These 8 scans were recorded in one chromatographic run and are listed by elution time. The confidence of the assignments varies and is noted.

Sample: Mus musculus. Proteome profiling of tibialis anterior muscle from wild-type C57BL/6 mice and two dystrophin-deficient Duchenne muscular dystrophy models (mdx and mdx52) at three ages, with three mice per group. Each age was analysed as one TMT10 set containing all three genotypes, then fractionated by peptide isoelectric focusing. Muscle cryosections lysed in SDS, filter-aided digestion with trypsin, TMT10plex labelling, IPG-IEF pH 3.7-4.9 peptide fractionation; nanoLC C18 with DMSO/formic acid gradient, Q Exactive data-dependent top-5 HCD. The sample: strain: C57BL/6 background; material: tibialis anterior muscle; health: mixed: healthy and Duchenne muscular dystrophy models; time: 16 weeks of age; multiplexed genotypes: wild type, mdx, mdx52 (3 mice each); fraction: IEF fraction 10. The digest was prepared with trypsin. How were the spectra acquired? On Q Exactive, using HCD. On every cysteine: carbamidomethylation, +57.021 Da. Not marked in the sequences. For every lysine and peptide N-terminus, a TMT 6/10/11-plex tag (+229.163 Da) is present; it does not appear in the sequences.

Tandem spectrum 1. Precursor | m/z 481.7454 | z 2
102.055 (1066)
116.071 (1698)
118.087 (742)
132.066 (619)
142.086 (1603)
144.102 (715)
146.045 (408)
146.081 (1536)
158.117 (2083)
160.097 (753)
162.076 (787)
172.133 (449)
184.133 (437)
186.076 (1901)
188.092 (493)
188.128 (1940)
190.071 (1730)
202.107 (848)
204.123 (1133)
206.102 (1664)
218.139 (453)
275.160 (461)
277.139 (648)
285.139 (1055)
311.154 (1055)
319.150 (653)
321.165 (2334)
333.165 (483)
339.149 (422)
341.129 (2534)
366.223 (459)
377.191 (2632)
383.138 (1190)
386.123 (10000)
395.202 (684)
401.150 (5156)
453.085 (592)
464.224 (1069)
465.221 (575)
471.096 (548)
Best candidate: no confident match
Observed mass: 961.476 Da

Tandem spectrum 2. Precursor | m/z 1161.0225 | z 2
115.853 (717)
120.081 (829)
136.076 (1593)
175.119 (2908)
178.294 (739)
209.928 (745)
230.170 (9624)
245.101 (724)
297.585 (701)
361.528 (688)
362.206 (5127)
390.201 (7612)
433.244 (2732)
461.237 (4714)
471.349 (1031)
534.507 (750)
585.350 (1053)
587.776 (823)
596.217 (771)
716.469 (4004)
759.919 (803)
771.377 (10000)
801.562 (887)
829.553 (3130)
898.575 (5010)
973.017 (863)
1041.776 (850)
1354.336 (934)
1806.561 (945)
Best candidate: no reliable match
Observed mass: 2320.030 Da

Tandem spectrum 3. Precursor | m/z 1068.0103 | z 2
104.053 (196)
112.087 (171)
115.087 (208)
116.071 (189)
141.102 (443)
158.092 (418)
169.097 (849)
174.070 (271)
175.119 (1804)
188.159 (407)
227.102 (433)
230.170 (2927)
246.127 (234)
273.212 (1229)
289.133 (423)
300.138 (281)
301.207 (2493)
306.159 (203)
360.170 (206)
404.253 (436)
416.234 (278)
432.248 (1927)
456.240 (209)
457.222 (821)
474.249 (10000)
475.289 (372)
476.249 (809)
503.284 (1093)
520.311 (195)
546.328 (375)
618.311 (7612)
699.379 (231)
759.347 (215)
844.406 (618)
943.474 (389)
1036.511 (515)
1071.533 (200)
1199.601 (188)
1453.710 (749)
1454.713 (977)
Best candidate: AMADPEVQQIM[Oxidation]SDPAMR (confidence 99%)
Modified residues: oxidation on M11
Observed mass: 2134.006 Da
Identified fragments: 175.119 [y1] | 306.159 [y2] | 474.249 [y4] | 301.207 [b1] | 432.248 [b2] | 503.284 [b3] | 618.311 [b4] | 844.406 [b6] | 943.474 [b7] | 1071.533 [b8] | 1199.601 [b9] | 158.092 [y1-17] | 289.133 [y2-17] | 360.170 [y3-17] | 456.240 [y4-18] | 457.222 [y4-17] | 759.347 [y7-64] | 1453.710 [y13-64] | 273.212 [a1] | 404.253 [a2] | 475.289 [a3] | 141.102 [int. PA-28] | 169.097 [int. PA] | 227.102 [int. PE] | 300.138 [int. PAM] | 104.053 [imm. M] | 112.087 [imm. R-17] | 230.170 [cleaved tag] | 1454.713 [y13-64 isotope]

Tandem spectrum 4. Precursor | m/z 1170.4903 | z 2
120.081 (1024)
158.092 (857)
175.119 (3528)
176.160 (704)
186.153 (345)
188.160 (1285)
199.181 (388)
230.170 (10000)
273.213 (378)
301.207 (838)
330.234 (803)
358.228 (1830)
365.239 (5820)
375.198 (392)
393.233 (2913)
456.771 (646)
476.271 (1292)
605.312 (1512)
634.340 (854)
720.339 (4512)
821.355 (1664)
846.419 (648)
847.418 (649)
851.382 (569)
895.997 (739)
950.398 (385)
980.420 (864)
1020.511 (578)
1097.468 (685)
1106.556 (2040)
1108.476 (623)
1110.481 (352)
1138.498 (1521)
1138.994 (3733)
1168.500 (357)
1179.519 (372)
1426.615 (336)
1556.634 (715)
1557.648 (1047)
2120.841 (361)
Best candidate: YM[Oxidation]EDMEQAFESCQAAER (confidence 75%); or YMEDM[Oxidation]EQAFESCQAAER (confidence 20%)
The doubt is over which residue is modified.
Observed mass: 2338.966 Da
Identified fragments (top candidate): 175.119 [y1] | 375.198 [y3] | 821.355 [y7] | 950.398 [y8] | 1097.468 [y9] | 1168.500 [y10] | 1556.634 [y13] | 393.233 [b1] | 158.092 [y1-17] | 476.271 [b2-64] | 605.312 [b3-64] | 720.339 [b4-64] | 851.382 [b5-64] | 980.420 [b6-64] | 1108.476 [b7-64] | 1179.519 [b8-64] | 365.239 [a1] | 1138.498 [parent-64^2] | 120.081 [imm. F] | 230.170 [cleaved tag] | 1138.994 [parent-64^2 isotope] | 1557.648 [y13 isotope]

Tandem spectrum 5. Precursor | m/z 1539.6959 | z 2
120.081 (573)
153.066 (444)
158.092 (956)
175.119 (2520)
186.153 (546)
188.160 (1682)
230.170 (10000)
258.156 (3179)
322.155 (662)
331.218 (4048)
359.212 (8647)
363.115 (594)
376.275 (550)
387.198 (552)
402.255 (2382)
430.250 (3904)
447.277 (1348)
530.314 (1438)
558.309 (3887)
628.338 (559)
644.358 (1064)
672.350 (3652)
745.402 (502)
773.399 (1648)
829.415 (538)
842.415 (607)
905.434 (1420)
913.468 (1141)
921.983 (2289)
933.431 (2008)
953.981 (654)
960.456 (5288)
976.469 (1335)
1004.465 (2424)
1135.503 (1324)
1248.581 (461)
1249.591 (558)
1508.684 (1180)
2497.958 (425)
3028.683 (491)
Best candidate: EAQNTCAMLTTFNEVDMSNIQEM[Oxidation]R (confidence 75%); or EAQNTCAMLTTFNEVDM[Oxidation]SNIQEMR (confidence 15%)
The doubt is over which residue is modified.
Observed mass: 3077.377 Da
Identified fragments (top candidate): 175.119 [y1] | 322.155 [y2] | 359.212 [b1] | 430.250 [b2] | 558.309 [b3] | 672.350 [b4] | 773.399 [b5] | 933.431 [b6] | 1004.465 [b7] | 1135.503 [b8] | 1248.581 [b9] | 158.092 [y1-17] | 258.156 [y2-64] | 387.198 [y3-64] | 628.338 [y5-64] | 829.415 [y7-64] | 960.456 [y8-64] | 331.218 [a1] | 402.255 [a2] | 530.314 [a3] | 644.358 [a4] | 745.402 [a5] | 905.434 [a6] | 976.469 [a7] | 363.115 [int. CAM] | 120.081 [imm. F] | 230.170 [cleaved tag] | 1249.591 [b9 isotope]

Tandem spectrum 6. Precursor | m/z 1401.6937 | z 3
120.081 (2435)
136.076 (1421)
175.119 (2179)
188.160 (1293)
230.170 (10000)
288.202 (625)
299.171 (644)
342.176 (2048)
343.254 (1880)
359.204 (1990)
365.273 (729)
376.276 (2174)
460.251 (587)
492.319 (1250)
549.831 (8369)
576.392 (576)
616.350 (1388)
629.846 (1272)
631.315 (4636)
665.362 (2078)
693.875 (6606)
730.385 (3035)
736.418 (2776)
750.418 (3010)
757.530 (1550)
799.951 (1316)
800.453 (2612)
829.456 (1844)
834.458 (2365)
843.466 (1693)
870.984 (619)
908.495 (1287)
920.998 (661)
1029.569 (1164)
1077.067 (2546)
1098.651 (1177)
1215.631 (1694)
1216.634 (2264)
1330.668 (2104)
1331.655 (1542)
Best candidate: unidentified
Observed mass: 4202.059 Da

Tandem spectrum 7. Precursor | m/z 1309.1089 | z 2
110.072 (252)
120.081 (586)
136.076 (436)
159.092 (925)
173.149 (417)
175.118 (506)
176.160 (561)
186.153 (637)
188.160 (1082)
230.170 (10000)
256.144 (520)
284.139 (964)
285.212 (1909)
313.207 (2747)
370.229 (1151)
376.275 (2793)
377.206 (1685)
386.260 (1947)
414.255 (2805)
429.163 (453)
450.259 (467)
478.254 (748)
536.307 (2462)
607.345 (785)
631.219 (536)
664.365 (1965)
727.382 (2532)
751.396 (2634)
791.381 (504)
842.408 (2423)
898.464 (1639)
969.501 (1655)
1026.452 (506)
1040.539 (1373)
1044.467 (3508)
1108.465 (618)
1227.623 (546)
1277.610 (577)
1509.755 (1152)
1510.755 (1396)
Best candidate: M[Oxidation]TPTDDSDPWWAAFSGACK (confidence 99%)
Modified residues: oxidation on M1
Observed mass: 2616.203 Da
Identified fragments: 376.275 [y1] | 536.307 [y2] | 607.345 [y3] | 664.365 [y4] | 751.396 [y5] | 898.464 [y6] | 969.501 [y7] | 1040.539 [y8] | 1509.755 [y11] | 377.206 [b1] | 478.254 [b2] | 791.381 [b5] | 1108.465 [b8] | 414.255 [b2-64] | 727.382 [b5-64] | 842.408 [b6-64] | 1044.467 [b8-64] | 450.259 [a2] | 429.163 [int. PTDD] | 631.219 [int. PTDDSD] | 120.081 [imm. F] | 159.092 [imm. W] | 230.170 [cleaved tag] | 1510.755 [y11 isotope]

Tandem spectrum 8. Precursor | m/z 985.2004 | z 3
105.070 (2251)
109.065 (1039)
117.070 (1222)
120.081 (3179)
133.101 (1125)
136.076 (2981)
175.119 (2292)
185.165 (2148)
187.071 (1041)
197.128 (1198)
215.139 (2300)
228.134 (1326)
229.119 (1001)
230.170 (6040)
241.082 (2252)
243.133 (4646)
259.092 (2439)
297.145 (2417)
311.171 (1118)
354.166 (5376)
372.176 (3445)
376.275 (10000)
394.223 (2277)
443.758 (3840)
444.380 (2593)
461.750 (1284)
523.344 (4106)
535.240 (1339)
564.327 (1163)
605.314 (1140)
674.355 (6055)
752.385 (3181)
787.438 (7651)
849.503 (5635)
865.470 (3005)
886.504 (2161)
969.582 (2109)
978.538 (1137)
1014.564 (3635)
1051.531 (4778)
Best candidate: EVM[Oxidation]FLGEIEEILDVIEPTQFK (confidence 90%)
Modified residues: oxidation on M3
Observed mass: 2952.579 Da
Identified fragments: 376.275 [y1] | 523.344 [y2] | 849.503 [y5] | 978.538 [y6] | 605.314 [b3] | 752.385 [b4] | 865.470 [b5] | 1051.531 [b7] | 354.166 [int. EIE-18] | 372.176 [int. EIE] | 120.081 [imm. F] | 230.170 [cleaved tag]